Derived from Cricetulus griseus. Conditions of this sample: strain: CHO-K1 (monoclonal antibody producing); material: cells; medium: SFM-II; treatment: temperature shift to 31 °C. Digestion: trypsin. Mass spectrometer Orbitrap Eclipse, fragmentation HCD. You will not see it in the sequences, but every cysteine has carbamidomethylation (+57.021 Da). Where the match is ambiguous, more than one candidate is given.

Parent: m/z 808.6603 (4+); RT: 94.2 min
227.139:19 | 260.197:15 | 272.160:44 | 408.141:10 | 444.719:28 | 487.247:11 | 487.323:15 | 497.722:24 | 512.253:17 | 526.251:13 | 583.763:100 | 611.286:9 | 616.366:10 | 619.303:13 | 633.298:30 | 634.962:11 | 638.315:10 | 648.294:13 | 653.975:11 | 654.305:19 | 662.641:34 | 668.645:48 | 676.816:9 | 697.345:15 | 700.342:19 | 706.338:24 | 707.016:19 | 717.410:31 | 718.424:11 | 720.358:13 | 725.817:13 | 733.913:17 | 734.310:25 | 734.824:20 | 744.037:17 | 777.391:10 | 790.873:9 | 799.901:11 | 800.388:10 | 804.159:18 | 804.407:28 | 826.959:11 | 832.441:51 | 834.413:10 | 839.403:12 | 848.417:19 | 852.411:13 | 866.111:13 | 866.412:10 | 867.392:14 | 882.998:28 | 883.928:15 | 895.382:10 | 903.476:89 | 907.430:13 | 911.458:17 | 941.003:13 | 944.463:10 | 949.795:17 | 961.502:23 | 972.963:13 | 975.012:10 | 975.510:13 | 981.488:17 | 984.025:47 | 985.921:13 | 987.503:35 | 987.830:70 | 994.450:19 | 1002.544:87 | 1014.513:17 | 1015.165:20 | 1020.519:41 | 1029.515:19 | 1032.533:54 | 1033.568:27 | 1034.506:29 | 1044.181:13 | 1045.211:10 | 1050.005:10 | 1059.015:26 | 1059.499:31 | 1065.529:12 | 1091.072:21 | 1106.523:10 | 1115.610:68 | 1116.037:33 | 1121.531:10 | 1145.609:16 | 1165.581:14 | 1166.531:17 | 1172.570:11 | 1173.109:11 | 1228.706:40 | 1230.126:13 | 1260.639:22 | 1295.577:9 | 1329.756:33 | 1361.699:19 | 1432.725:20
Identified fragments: y(2)+ = 260.20, y(4)+ = 487.32, y(5)+ = 616.37, y(6)+ = 717.41, y(7)+ = 832.44, y(8)+ = 903.48, y(9)+ = 1002.54, y(11)+ = 1228.71, y(12)+ = 1329.76, y(13)++ = 733.91, y(16)++ = 883.00, y(18)++ = 984.03, y(19)++ = 1033.57, y(20)++ = 1091.07, y(24)+++ = 911.46, y(25)+++ = 949.80, y(26)+++ = 987.50, y(27)+++ = 1020.52, b(3)+ = 272.16, b(8)++ = 444.72, b(9)++ = 526.25, b(10)+ = 1166.53, b(10)++ = 583.76, b(11)++ = 633.30, b(12)++ = 676.82, b(14)++ = 790.87, b(17)+++ = 634.96, b(18)+++ = 668.65, b(19)++ = 1059.02, b(19)+++ = 706.34, b(20)+++ = 744.04, y(18)-H2O++ = 975.01, y(18)-NH3++ = 975.51, b(13)-NH3++ = 725.82, b(19)-H2O++ = 1050.01, precursor-H2O++++ = 804.16, precursor-NH3++++ = 804.41, y(26)+++ isotope = 987.83
ID: TAVIDHHNYDVSDLGQHTLIVADTENLLK (confidence 99%)
Molecular formula: C141H223N39O48
Calculated monoisotopic mass: 3230.6208 Da
Taxon: Cricetulus griseus
Neutral mass: 3230.612 Da